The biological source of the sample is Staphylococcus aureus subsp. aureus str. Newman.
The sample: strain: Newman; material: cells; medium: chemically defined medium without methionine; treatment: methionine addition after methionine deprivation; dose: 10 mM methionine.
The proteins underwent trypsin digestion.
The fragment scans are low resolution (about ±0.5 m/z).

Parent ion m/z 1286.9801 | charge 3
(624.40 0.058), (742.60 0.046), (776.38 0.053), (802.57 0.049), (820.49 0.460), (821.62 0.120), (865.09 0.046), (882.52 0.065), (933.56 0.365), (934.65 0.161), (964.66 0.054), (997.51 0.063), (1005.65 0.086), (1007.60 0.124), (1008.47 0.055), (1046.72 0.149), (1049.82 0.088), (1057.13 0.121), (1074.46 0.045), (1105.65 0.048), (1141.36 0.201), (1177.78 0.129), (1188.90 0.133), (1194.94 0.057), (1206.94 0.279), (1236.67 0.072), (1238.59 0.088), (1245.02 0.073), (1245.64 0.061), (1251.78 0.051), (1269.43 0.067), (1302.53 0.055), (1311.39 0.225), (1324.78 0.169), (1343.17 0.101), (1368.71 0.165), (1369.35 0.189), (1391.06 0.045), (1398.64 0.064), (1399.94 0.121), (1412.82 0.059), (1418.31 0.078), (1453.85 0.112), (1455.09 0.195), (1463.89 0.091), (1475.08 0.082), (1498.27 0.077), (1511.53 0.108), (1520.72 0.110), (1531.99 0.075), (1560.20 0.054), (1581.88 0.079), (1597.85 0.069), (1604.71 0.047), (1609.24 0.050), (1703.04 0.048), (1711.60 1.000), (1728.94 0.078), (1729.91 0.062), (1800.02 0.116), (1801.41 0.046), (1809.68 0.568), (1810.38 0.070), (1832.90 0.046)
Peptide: QLPVPMMNIVN[Deamidated]GGSHSDAPIAFQEFMILPVGATTFK (95%)
Mods: deamidation on N11 | Molecular formula: C175H272N42O50S3 | Theoretical neutral mass: 3857.9195 Da | Mass error: -0.3 ppm | Intensity explained: 74% | Bond coverage: 18 of 35 | Species: Staphylococcus aureus | Precursor neutral mass: 3857.918 Da | Order taken from the database: Q1-L2, P3-V4, P5-M7, G12-A18, P19-I20, P29-V30, G31-K36
Fragment annotation: y32 2+ 1711.60, y34 2+ 1809.68, y8 820.49, y9 933.56, y34 3+ 1206.94, y25 2+ 1311.39, y32 3+ 1141.36, b27-H2O 2+ or b27-NH3 2+ 1455.09, y12 1324.78, y26 2+ 1368.71, y9 iso1 934.65, y10 1046.72, y11 1177.78, b9-NH3 1007.60, b21-H2O 2+ 1057.13, y8 iso1 821.62, y16 1800.02, y13 1453.85, b28 2+ 1520.72, b28-H2O 2+ 1511.53, b27 2+ 1463.89, b11 or y35-H2O 3+ 1238.59, y18 2+ 1005.65, y28 2+ 1475.08, y14 1581.88, y15 1728.94, y27 2+ 1418.31, y29 2+ 1531.99, y15 iso1 1729.91, y6 624.40, b9-NH3 iso1 1008.47, y8-H2O 802.57, b10-H2O 1105.65, y15 2+ 865.09, b18-NH3 1832.90